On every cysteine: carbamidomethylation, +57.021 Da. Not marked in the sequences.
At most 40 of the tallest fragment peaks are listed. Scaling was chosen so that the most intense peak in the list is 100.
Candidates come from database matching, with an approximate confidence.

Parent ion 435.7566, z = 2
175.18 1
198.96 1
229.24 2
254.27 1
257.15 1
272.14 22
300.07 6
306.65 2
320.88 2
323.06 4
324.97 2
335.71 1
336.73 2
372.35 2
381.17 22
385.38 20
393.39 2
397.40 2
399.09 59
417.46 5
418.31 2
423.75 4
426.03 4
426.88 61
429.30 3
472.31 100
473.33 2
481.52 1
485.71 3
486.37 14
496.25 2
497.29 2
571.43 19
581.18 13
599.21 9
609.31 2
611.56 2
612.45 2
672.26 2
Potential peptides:
1. LASLTPP[Oxidation]R, weak
2. PTSTVLPR, very weak
3. LASLTP[Oxidation]PR, very weak
Neutral mass: 869.499 Da
Marked peaks, assuming the first:
  426.88 precursor-H2O^2+
  272.14 b(3)
  385.38 y(3) or b(4)
  486.37 y(4) or b(5)
  599.21 y(5)

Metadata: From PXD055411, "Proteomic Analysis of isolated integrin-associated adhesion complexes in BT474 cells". This sample is of Homo sapiens origin. The peptides were measured on LTQ FT. MS2 resolution: low (0.5 m/z tolerance).